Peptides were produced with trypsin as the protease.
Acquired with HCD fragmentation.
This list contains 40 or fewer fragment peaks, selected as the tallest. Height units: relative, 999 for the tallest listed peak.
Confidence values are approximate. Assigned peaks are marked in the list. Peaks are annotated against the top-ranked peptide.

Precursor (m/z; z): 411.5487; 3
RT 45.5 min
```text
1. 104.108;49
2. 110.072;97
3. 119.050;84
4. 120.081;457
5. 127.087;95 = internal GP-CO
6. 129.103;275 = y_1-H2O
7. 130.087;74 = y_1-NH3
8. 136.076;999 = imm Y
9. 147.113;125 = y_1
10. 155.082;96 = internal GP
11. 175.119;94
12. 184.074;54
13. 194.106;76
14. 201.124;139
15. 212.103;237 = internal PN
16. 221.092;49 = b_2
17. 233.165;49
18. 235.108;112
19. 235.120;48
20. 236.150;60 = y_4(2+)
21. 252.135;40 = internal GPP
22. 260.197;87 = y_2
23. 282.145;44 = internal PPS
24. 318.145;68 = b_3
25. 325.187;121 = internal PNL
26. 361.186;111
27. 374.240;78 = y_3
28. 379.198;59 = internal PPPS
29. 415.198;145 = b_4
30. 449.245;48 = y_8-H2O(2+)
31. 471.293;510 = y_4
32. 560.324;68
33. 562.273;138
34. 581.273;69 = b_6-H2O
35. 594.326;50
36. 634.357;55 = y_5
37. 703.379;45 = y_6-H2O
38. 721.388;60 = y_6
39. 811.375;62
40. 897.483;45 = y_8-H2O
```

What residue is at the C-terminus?
Lysine, written K.

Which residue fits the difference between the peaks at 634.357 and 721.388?
A difference of 87.031 is observed; it matches serine (S), residue mass 87.032.

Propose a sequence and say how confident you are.
YGPPPSYPNLK
Confidence: 0.99

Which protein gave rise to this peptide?
Splicing factor 3B subunit 2 (SF3B2, Q13435), residues 639 to 649.

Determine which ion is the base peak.
m/z 136.076 is labelled imm Y, which refers to the immonium ion of tyrosine.

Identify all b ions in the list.
b2, b3 and b4.